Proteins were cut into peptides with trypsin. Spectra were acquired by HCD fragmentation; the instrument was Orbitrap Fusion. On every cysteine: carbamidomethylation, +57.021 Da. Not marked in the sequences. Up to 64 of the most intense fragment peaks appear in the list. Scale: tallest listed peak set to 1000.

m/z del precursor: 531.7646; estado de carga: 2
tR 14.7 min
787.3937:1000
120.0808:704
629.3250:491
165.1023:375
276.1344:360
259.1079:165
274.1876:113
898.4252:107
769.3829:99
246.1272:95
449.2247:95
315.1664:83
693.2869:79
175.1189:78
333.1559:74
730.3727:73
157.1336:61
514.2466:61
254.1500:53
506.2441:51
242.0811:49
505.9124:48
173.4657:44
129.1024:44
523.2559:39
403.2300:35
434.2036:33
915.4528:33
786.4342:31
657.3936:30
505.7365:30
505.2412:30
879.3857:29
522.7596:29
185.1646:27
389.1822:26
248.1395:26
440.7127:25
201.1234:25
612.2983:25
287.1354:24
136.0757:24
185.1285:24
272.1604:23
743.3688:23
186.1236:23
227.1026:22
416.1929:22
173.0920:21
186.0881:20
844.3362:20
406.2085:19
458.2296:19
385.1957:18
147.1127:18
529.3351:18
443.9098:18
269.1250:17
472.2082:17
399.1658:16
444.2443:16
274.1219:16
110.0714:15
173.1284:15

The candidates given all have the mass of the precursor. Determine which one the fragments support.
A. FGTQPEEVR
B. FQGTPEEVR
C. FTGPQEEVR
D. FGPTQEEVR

Best fit: B

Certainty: very high
Peaks accounted for: 175.1189 -> y1, 274.1876 -> y2, 403.2300 -> y3, 629.3250 -> y5, 315.1664 -> y5^2+, 730.3727 -> y6, 787.3937 -> y7, 915.4528 -> y8, 458.2296 -> y8^2+, 276.1344 -> b2, 333.1559 -> b3, 434.2036 -> b4, 612.2983 -> y5-NH3, 769.3829 -> y7-H2O, 385.1957 -> y7-H2O^2+, 898.4252 -> y8-NH3, 449.2247 -> y8-H2O^2+, 259.1079 -> b2-NH3, 416.1929 -> b4-H2O, 248.1395 -> a2, 406.2085 -> a4, 522.7596 -> parent-H2O^2+, 523.2559 -> parent-NH3^2+, 186.0881 -> internal QG, 227.1026 -> internal PE, 269.1250 -> internal QGT-H2O, 287.1354 -> internal QGT, 120.0808 -> F immonium